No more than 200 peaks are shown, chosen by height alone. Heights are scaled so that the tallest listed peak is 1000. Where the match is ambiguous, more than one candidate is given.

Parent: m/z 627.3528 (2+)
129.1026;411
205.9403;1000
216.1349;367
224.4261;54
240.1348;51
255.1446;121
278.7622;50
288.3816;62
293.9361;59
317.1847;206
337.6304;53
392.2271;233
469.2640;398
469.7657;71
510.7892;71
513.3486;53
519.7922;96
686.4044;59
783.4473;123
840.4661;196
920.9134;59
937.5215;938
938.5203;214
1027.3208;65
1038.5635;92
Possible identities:
- SKTPGPGAQAAIR (prob. 0.90)
Precursor error: +1.8 ppm
Explained intensity: 60%
Bond coverage: 5 of 12
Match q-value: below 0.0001
Protein's organism: Pyrococcus furiosus
Order taken from the database: S1-K2, G7-R13
Assignments:
y7: 686.4044
y8: 783.4473
y8++: 392.2271
y9: 840.4661
y10: 937.5215
y10++: 469.2640
y11: 1038.5635
y11++: 519.7922
b2: 216.1349
b3: 317.1847
y11-H2O++: 510.7892
y10++ 13C: 469.7657
y10 13C: 938.5203

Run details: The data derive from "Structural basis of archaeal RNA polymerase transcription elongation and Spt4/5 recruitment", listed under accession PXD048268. The sample material stems from Pyrococcus furiosus. Sample conditions: material: His-tag affinity eluate from cell lysate; genotype: His-tagged rpoD (RNA polymerase subunit D); treatment: pulldown bait: His-tagged RNA polymerase; time: 12 hours growth; medium: half-strength SME with yeast extract, peptone, pyruvate; setting: 95 °C, anaerobic. The proteins had been digested by trypsin. MS instrument: Q Exactive HF.